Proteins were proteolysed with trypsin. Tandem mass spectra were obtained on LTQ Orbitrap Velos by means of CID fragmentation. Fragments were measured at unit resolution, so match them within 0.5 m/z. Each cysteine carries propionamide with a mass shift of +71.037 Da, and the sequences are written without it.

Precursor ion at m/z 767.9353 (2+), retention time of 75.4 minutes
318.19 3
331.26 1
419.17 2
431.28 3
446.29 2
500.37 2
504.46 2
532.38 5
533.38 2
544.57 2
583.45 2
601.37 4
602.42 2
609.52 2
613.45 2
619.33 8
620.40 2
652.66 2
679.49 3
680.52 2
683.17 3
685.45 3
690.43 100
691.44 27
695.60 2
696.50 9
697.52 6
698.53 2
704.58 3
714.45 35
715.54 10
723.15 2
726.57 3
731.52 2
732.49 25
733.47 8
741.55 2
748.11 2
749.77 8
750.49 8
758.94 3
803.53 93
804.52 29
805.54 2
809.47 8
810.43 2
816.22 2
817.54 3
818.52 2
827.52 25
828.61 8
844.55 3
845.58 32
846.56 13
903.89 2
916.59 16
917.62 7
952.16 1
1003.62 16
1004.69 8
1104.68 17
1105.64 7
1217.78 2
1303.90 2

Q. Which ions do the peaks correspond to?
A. y3 (331.26); y4 (446.29); y6 (690.43); y7 (803.53); y8 (916.59); y9 (1003.62); y10 (1104.68); y11 (1217.78); y12²⁺ (683.17); b3 (318.19); b4 (431.28); b5 (532.38); b6 (619.33); b7 (732.49); b8 (845.58); b12 (1303.90); b6-H2O (601.37); b7-H2O (714.45); b8-H2O (827.52); a7 (704.58); a8 (817.54); precursor-H2O²⁺ (758.94); b5 isotope (533.38); b6-H2O isotope (602.42); b6 isotope (620.40); y6 isotope (691.44); b7-H2O isotope (715.54); b7 isotope (733.47); y7 isotope (804.52); b8-H2O isotope (828.61); b8 isotope (846.56); y8 isotope (917.62); y9 isotope (1004.69); y10 isotope (1105.64)

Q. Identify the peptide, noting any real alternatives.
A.
#1 GLFITSIIPFDVGR (prob. 99%)